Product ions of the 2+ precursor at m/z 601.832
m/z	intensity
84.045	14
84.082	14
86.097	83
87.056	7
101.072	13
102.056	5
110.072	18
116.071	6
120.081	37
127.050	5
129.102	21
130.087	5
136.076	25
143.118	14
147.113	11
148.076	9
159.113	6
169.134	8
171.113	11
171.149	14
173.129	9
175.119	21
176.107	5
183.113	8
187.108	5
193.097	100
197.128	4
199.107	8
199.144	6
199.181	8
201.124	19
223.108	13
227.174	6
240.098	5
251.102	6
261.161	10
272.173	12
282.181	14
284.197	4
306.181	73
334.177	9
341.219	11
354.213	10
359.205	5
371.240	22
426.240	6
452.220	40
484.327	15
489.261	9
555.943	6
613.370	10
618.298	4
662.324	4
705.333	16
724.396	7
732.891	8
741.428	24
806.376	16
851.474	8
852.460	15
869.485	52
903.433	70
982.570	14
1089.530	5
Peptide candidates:
#1 [Carbamidomethyl]-YLQQELPVR (prob. 80%)
#2 other (prob. 20%)
Annotated peaks: 175.119 y1 | 371.240 y3 | 484.327 y4 | 613.370 y5 | 741.428 y6 | 869.485 y7 | 982.570 y8 | 334.177 b2 | 354.213 y3-NH3 | 724.396 y6-NH3 | 851.474 y7-H2O | 852.460 y7-NH3 | 426.240 y7-H2O^2+ | 193.097 a1 | 306.181 a2 | 169.134 internal PV-CO | 197.128 internal PV | 84.045 imm. E-H2O | 86.097 imm. L/I | 101.072 imm. Q | 102.056 imm. E | 136.076 imm. Y

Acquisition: The origin of the sample is Homo sapiens. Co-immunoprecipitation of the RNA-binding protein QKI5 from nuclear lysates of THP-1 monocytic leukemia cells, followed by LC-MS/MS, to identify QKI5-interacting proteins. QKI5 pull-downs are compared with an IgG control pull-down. Conditions of this sample: strain: THP-1; material: nuclear lysate; treatment: anti-QKI5 immunoprecipitation. Proteolysis was carried out with trypsin. Spectra from Q Exactive, fragmentation method HCD.